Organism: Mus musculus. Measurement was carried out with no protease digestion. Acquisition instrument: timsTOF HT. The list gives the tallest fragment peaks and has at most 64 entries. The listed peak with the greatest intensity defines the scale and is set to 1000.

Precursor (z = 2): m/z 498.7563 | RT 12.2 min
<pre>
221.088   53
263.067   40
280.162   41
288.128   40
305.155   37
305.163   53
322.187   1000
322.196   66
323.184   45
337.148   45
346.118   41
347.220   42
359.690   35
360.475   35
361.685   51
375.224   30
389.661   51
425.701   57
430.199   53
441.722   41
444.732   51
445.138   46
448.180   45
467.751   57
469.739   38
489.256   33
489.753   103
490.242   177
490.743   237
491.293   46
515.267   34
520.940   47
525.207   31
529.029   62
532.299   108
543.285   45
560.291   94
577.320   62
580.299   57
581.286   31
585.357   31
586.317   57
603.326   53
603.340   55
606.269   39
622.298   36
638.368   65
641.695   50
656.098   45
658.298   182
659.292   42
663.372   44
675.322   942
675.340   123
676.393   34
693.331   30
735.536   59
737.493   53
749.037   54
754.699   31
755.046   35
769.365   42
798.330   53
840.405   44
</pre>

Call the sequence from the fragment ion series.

The precursor's neutral mass is 995.498 Da, given m/z 498.7563 and charge 2+.

y series, read from the C-terminus, beginning at water plus a proton (19.018):
y2 322.187: +303.169 = a gap that fits F + R (order open)
y 622.298: +300.111 = a gap that fits H + Y, or N + W (order open)
y 769.365: +147.067 = F
y 840.405: +71.040 = A
From the last y ion up to MH+: 156.10 = R

We read the b series from the N-terminus, starting from a proton (1.007):
b 489.256: +488.249 = residues not identified by this step
b 560.291: +71.035 = A
b 675.322: +115.031 = D
How far from the last b ion to MH+ minus water? 303.17 = a gap that fits F + R (order open)

The complement of y 622.298 lies 114.04 from b 489.256: N

Sequence with mass gaps: RAFNAD{303.169}.

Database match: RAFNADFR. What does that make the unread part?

303.169: FR, 303.170 by calculation
Calculated mass 995.494 Da; observed 995.498 Da.

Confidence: secure
Interpreted peaks: 305.163 y2-NH3 | 322.187 y2 | 347.220 a3 | 489.256 b4 | 489.753 parent-H2O 2+ | 490.242 parent-NH3 2+ | 532.299 a5 | 560.291 b5 | 622.298 y5 | 658.298 b6-NH3 | 675.322 b6 | 769.365 y6 | 840.405 y7